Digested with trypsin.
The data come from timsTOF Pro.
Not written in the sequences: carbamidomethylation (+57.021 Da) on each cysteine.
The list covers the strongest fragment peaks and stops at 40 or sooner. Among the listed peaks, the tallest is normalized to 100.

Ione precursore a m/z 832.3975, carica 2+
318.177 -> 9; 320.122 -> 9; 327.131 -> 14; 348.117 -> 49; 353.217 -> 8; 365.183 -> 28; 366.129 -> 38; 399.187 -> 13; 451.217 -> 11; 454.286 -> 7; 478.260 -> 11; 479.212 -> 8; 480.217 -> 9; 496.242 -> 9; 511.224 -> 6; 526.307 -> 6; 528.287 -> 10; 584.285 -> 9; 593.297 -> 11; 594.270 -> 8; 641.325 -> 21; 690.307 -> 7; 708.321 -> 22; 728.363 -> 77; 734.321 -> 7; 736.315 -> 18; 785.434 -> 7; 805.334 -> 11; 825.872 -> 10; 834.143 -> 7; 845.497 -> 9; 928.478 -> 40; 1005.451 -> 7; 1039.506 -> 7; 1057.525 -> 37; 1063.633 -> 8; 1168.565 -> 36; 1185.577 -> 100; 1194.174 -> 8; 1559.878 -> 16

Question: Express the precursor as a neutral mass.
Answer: The value is 1662.780 Da, the product of (m/z − 1.00728) and 2.

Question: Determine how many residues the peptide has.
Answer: 14 residues.

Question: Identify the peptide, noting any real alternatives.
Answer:
  DSYIQESISYIMSK (0.99)

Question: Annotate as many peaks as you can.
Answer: 365.18 is y3, 641.33 is y5, 728.36 is y6, 928.48 is y8, 1057.53 is y9, 1185.58 is y10, 593.30 is y10²⁺, 366.13 is b3, 479.21 is b4, 736.32 is b6, 1039.51 is y9-H2O, 1168.57 is y10-NH3, 584.29 is y10-H2O²⁺, 348.12 is b3-H2O, 805.33 is b7-H2O, 1005.45 is b9-H2O, 451.22 is a4, 708.32 is a6

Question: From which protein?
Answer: Complement C4 (c4, A0A6P6LD37, Carassius auratus), residues 1085 to 1098.

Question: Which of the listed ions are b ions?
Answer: b3, b4 and b6.